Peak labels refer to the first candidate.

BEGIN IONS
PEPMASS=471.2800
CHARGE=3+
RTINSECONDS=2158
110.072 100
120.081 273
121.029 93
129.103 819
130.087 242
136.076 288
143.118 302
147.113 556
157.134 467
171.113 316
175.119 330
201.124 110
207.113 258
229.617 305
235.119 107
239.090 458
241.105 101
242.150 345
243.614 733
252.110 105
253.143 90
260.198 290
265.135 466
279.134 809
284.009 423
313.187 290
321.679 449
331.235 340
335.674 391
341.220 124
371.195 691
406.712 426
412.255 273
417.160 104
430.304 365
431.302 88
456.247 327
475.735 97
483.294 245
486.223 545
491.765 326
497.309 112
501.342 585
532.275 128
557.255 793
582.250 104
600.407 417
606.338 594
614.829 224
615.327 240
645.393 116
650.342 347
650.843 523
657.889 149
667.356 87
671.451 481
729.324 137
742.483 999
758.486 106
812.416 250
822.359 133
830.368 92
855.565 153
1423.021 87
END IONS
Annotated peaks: [(742.48, "y(8)"), (129.10, "y(1)-18"), (279.13, "b(5)^2"), (557.26, "b(5)"), (243.61, "b(4)^2"), (371.20, "b(7)^2"), (501.34, "y(5)"), (147.11, "y(1)"), (486.22, "b(4)"), (671.45, "y(7)"), (406.71, "b(8)^2"), (600.41, "y(6)"), (335.67, "b(6)^2"), (430.30, "y(4)"), (242.15, "int AAV"), (331.24, "y(3)"), (456.25, "b(9)^2"), (491.77, "b(10)^2"), (171.11, "int AV"), (143.12, "int AV-28"), (260.20, "y(2)"), (313.19, "int AAVA"), (812.42, "b(8)"), (130.09, "y(1)-17"), (855.57, "y(9)"), (657.89, "y(13)^2"), (341.22, "int AVAV"), (235.12, "b(2)"), (252.11, "int HN"), (110.07, "imm(H)")]
Putative peptide: PHNHAIAAVAVALK (almost certain)
Calculated monoisotopic mass: 1410.8096 Da
Mass error: +6.1 ppm
Source protein: Serine hydroxymethyltransferase, mitochondrial (SHMT2, P34897)
Taxon: Homo sapiens
Order not shown by the fragments: N3-H4

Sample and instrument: This one is from Homo sapiens. The fragmentation method was HCD.